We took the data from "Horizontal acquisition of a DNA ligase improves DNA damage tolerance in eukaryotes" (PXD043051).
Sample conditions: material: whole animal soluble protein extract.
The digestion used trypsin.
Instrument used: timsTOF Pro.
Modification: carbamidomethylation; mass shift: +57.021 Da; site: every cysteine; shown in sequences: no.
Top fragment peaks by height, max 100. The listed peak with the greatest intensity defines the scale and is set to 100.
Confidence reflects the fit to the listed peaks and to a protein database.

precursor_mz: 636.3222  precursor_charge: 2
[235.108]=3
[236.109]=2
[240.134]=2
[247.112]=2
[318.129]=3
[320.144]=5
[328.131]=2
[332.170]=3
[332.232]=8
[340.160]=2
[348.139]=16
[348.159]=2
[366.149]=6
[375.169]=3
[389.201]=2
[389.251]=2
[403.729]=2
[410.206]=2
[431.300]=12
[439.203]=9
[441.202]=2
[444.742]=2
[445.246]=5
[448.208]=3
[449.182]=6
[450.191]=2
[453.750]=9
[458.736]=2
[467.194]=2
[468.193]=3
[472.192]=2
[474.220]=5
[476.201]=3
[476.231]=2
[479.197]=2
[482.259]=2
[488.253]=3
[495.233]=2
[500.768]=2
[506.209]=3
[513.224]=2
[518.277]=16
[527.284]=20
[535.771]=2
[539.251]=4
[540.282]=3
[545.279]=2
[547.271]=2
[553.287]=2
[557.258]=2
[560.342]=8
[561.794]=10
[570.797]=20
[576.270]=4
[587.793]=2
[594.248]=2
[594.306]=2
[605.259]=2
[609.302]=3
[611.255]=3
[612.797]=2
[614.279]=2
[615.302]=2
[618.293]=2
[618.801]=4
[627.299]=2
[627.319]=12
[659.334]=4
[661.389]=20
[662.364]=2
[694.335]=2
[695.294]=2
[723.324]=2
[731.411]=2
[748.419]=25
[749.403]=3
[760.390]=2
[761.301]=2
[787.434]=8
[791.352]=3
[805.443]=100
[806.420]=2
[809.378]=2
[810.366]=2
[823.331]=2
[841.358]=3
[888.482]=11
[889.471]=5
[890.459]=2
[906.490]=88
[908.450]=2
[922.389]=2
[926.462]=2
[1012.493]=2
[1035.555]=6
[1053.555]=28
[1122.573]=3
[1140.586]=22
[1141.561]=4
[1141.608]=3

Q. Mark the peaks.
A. y3 +GKK at 332.232; y4 +V at 431.300; y5 +E at 560.342; y6 +T at 661.389; y7 +S at 748.419; y8 +G at 805.443; y9 +T at 906.490; y9^2 at 453.750; y10 +F at 1053.555; y10^2 at 527.284; y11 +S at 1140.586; y11^2 at 570.797; b3 +MSF at 366.149; b4 +T at 467.194; b6 +GS at 611.255; y8-18 at 787.434; y9-18 at 888.482; y9-17 at 889.471; y9-18^2 at 444.742; y10-18 at 1035.555; y10-18^2 at 518.277; y11-18 at 1122.573; y11-18^2 at 561.794; b3-18 at 348.139; b4-18 at 449.182; b5-18 at 506.209; b8-18 at 823.331; b9-18 at 922.389; a4 at 439.203; precursor-18^2 at 627.319; internal-SF at 235.108; internal-STE at 318.129

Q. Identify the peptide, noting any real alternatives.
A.
1) MSFTGSTEVGKK, 99%

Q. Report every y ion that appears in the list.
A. y3, y4, y5, y6, y7, y8, y9, y10 and y11.

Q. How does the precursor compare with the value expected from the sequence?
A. The theoretical m/z is 636.3186, which gives an error of +5.6 ppm.

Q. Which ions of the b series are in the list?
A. b3, b4 and b6.

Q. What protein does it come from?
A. Succinate-semialdehyde dehydrogenase, mitochondrial (EDS130_LOCUS19427, A0A814NDU3, Adineta ricciae), residues 542 to 553 (other genes whose proteins hold it: 8).